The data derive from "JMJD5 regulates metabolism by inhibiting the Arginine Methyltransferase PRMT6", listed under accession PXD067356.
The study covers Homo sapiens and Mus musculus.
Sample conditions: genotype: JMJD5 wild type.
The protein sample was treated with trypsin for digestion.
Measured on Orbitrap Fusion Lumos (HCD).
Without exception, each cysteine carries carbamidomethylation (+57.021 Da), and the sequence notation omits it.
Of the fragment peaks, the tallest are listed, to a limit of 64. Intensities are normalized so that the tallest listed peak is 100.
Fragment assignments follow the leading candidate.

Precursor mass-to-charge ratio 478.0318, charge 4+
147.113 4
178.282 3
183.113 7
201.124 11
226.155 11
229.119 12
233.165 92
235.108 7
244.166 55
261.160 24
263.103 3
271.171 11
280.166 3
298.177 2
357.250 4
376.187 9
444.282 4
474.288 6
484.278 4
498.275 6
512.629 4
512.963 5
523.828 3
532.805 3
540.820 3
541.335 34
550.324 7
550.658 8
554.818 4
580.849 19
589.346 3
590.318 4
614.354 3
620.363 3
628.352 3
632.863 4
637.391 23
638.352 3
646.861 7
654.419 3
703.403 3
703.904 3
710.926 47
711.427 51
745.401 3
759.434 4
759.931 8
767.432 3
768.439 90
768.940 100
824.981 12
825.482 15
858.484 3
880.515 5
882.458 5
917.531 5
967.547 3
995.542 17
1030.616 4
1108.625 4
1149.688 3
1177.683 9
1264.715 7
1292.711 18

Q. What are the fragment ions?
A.
- 147.113: y1 +K
- 244.166: y2 +P
- 357.250: y3 +L
- 444.282: y4 +S
- 541.335: y5 +P
- 271.171: y5++
- 654.419: y6 +L
- 523.828: y9++ +VRH
- 580.849: y10++ +N
- 637.391: y11++ +L
- 710.926: y12++ +F
- 768.439: y13++ +D
- 512.629: y13+++
- 824.981: y14++ +L
- 550.324: y14+++
- 261.160: b2 +LF
- 628.352: b10++
- 226.155: y2-H2O
- 759.434: y13-H2O++
- 759.931: y13-NH3++
- 233.165: a2
- 183.113: int SL-H2O
- 201.124: int SL
- 229.119: int LD
- 235.108: int DF-CO
- 263.103: int DF
- 280.166: int LPS-H2O
- 298.177: int LPS
- 376.187: int FLD
- 512.963: y13+++ isotope
- 550.658: y14+++ isotope
- 711.427: y12++ isotope
- 768.940: y13++ isotope
- 825.482: y14++ isotope

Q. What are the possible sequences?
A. LFLDFLNVRHLPSLPK (very strong)

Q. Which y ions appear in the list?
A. y1, y2, y3, y4, y5, y6, y9, y10, y11, y12, y13 and y14.

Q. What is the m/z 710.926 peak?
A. The annotation at m/z 710.926 is y12++, which stands for the last 12 residues (FLNVRHLPSLPK), charge 2+.

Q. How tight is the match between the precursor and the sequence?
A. The calculated value is m/z 478.0319, and the resulting error is -0.2 ppm.